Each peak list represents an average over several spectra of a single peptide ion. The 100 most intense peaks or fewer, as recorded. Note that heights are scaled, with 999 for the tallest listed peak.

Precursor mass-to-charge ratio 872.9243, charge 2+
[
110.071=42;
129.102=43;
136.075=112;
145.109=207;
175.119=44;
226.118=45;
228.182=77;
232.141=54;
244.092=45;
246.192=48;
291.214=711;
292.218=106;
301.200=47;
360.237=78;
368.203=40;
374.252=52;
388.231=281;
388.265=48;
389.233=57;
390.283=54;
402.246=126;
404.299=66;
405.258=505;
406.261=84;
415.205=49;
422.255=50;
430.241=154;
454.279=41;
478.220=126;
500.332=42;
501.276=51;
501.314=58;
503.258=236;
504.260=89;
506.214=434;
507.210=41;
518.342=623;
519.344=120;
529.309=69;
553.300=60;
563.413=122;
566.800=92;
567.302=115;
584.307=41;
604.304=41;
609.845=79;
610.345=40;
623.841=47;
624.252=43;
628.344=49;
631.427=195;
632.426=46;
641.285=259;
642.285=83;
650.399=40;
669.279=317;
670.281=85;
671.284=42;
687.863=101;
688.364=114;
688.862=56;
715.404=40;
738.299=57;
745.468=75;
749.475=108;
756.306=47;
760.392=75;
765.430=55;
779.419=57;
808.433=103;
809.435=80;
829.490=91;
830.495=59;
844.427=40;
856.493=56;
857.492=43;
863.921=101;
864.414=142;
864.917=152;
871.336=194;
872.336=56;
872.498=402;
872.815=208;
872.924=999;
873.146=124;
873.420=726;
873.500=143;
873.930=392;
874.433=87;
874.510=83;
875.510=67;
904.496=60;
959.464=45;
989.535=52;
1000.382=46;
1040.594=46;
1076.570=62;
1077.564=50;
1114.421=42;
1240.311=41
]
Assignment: (itraq4)-SC(cam)NYSDENILNK(itraq4) (prob. 0.99)
PTMs: an iTRAQ 4-plex tag on the N-terminus, carbamidomethylation on C2 and an iTRAQ 4-plex tag on K12
Calculated mass: 1743.8341 Da
Intensity explained: 62%
Bonds covered: 9 of 11
Residues whose order the peaks leave open: C2-N3, D6-E7
Explained peaks: {"136.075": "imm. Y", "145.109": "tag ion", "232.141": "b1", "244.092": "EN internal", "291.214": "y1", "292.218": "y1 isotope", "388.231": "y2-17", "389.233": "y2-17 isotope", "405.258": "y2", "406.261": "y2 isotope", "478.220": "a3", "500.332": "y3-18", "501.314": "y3-17", "506.214": "b3", "507.210": "b3 isotope", "518.342": "y3", "519.344": "y3 isotope", "631.427": "y4", "632.426": "y4 isotope", "641.285": "a4", "642.285": "a4 isotope", "669.279": "b4", "670.281": "b4 isotope", "671.284": "b4 2nd isotope", "738.299": "b5-18", "745.468": "y5", "756.306": "b5", "856.493": "y6-18", "857.492": "y6-18 isotope", "863.921": "precursor-18^2", "864.414": "precursor-17^2", "864.917": "precursor-17^2 isotope", "872.924": "precursor^2", "873.420": "precursor^2 isotope", "873.930": "precursor^2 2nd isotope", "874.433": "precursor^2 3rd isotope", "989.535": "y7", "1000.382": "b7", "1076.570": "y8", "1077.564": "y8 isotope", "1114.421": "b8"}

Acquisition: The analysed material came from Plasmodium falciparum. The fragmentation method was HCD.